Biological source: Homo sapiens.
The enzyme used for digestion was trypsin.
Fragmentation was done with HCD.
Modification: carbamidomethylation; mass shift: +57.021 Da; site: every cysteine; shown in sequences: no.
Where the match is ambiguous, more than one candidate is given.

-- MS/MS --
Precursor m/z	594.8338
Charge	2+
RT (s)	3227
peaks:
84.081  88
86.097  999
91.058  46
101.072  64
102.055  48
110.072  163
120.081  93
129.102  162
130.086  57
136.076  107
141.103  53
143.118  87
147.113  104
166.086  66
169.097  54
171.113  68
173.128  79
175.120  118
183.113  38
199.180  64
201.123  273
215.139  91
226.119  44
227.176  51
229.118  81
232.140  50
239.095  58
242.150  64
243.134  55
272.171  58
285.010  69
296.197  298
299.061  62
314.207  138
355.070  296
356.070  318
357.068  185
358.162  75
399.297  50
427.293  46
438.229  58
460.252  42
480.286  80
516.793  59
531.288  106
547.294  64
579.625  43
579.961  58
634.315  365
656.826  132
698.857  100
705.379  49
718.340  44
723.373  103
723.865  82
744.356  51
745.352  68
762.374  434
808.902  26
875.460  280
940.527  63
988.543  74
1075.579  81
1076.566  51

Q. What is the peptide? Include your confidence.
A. ISILQSSEVGR 0.99

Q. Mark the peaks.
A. 86.10 = immonium L/I; 101.07 = immonium Q; 102.06 = immonium E; 173.13 = a2; 175.12 = y1; 183.11 = b2-H2O; 199.18 = IL-CO internal; 201.12 = b2; 227.18 = IL internal; 229.12 = EV internal; 232.14 = y2; 242.15 = LQ internal; 296.20 = b3-H2O; 314.21 = b3; 399.30 = a4; 427.29 = b4; 438.23 = y8^2+; 460.25 = y4; 634.32 = y6; 744.36 = y7-H2O; 745.35 = y7-NH3; 762.37 = y7; 875.46 = y8; 988.54 = y9; 1075.58 = y10